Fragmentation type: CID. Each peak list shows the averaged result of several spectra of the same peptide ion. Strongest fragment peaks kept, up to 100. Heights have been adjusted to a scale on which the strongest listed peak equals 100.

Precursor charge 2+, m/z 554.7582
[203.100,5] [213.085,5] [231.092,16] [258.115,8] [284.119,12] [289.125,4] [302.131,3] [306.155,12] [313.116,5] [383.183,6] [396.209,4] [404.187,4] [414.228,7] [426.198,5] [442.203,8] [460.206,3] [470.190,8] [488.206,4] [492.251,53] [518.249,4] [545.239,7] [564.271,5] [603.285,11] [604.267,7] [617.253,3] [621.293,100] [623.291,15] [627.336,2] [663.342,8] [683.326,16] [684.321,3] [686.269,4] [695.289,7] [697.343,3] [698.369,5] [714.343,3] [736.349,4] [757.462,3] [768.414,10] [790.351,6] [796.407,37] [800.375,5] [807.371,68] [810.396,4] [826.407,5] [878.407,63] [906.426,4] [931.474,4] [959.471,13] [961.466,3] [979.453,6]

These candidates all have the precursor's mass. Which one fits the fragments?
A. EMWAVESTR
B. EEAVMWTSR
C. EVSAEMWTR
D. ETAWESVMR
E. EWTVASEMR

The answer is D. Ion matches (b and y): 3 for A, 1 for B, 1 for C, 11 for D and 2 for E.

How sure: very high, 99%
Fragment annotation:
203.100: a2
213.085: b2-H2O
231.092: b2
284.119: b3-H2O
302.131: b3
306.155: y2
404.187: y6++
460.206: a4
488.206: b4
492.251: y4
603.285: y5-H2O
604.267: y5-NH3
617.253: b5
621.293: y5
686.269: b6-H2O
790.351: y6-NH3
807.371: y6
878.407: y7
979.453: y8